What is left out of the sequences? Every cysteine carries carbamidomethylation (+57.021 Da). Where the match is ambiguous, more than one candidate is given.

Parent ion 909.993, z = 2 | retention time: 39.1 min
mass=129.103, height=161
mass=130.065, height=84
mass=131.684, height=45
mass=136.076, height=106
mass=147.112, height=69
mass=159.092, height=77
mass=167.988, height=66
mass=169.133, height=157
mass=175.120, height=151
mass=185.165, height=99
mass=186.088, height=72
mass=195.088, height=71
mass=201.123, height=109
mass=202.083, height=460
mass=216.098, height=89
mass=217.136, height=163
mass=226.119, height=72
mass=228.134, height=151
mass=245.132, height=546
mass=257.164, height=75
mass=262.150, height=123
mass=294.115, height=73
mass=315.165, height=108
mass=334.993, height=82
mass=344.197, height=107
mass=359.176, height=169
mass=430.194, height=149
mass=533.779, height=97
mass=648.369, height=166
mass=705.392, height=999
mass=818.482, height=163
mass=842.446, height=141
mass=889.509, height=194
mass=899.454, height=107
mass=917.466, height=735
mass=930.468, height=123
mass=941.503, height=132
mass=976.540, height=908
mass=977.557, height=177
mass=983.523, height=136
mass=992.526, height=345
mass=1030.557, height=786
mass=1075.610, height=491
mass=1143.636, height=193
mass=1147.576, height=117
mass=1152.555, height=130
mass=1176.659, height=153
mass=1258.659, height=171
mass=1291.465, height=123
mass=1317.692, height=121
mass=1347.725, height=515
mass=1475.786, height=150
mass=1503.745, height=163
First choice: IMVQGNTVSAIGPFSGLK [0.99]
Modifications: none
Explained intensity: 50%
From protein: KRR1 small subunit processome component homolog (KRR1, Q13601)
Residues: 183-200
Organism: Homo sapiens
Precursor neutral mass: 1817.971 Da
Assigned peaks: 705.392 y7; 976.540 y10; 245.132 b2; 1347.725 y14; 1075.610 y11; 889.509 y9; 359.176 internal MVQ; 648.369 y6; 818.482 y8; 217.136 a2; 129.103 y1-H2O; 1176.659 y12; 228.134 internal VQ; 1475.786 y15; 930.468 b9; 201.123 internal TV; 315.165 internal NTV; 344.197 b3; 216.098 internal NT; 186.088 internal QG; 147.112 y1

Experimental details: The biological material was derived from Homo sapiens. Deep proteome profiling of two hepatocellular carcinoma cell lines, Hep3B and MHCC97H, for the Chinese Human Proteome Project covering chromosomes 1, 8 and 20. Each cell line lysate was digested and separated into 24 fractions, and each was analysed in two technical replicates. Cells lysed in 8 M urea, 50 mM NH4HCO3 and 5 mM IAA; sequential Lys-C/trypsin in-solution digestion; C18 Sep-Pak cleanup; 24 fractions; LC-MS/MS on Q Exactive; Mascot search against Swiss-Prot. Experimental condition: run type: fraction series; strain: Hep3B; material: cells; health: hepatocellular carcinoma; method: Q Exactive, data-dependent LC-MS/MS; fraction: fraction 18. Ion dissociation was performed by HCD.